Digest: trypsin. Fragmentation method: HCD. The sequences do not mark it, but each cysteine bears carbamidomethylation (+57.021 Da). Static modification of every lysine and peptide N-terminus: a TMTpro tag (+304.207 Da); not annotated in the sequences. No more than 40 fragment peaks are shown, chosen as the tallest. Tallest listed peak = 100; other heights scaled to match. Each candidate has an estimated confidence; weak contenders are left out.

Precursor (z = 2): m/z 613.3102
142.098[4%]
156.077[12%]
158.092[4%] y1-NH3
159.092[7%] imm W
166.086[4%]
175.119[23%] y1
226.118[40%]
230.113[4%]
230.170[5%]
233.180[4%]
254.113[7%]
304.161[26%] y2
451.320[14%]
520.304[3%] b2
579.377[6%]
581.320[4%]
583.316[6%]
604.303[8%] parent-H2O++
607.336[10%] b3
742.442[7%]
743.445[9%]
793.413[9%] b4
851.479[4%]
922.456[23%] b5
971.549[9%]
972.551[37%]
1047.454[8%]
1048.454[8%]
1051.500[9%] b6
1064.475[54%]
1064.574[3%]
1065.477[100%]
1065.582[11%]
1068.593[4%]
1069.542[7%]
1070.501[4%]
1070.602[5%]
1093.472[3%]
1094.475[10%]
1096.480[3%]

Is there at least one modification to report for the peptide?
Nope.

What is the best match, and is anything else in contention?
SQSWEER
Chance of being right: 0.98

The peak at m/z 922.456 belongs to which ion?
You are looking at b5 at m/z 922.456, which corresponds to the first 5 residues (SQSWE), charge 1+.

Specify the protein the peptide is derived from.
GRB10-interacting GYF protein 2 (Gigyf2, Q6Y7W8), residues 159 to 165.

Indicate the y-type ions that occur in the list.
y1 and y2.